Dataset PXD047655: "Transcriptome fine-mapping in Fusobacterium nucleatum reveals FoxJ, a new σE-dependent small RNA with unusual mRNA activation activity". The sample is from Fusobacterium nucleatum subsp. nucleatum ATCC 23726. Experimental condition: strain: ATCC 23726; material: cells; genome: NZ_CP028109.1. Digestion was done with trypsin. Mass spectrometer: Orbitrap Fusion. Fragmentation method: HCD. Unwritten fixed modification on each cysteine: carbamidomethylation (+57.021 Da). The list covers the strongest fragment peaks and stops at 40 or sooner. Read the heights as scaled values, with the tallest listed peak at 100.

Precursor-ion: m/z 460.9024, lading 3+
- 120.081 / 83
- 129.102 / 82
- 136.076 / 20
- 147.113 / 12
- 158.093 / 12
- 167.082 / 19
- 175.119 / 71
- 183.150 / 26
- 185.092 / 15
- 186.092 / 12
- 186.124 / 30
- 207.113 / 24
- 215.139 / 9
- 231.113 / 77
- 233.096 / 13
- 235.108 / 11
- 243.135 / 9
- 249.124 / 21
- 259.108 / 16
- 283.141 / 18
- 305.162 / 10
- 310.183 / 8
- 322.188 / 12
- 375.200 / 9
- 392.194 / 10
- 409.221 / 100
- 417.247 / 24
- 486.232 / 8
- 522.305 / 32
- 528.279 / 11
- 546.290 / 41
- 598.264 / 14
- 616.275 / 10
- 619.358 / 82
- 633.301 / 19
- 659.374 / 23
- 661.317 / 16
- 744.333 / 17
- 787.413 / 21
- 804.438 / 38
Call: EFDGKGQPISFR
Confidence: 99%
Not ruled out: n/a
Modified residues: none
Precursor mass error: +1.5 ppm
Bonds covered: 6 of 11
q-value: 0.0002
Protein: Glutamate dehydrogenase (gluD, D5RE87)
Residues: 393-404
Protein's organism: Fusobacterium nucleatum
Observed mass: 1379.685 Da
Order taken from the database: E1-K5, G6-Q7
Marked peaks: 409.22 = y(3) | 120.08 = F immonium | 619.36 = y(5) | 175.12 = y(1) | 804.44 = y(7) | 522.31 = y(4) | 186.12 = internal GK | 207.11 = internal SF-CO | 787.41 = y(7)-NH3 | 249.12 = a(2) | 283.14 = internal GQP | 744.33 = b(7)-H2O | 259.11 = b(2)-H2O | 322.19 = y(2) | 158.09 = y(1)-NH3 | 235.11 = internal SF | 616.28 = b(6)-H2O | 392.19 = y(3)-NH3 | 305.16 = y(2)-NH3 | 310.18 = y(5) 2+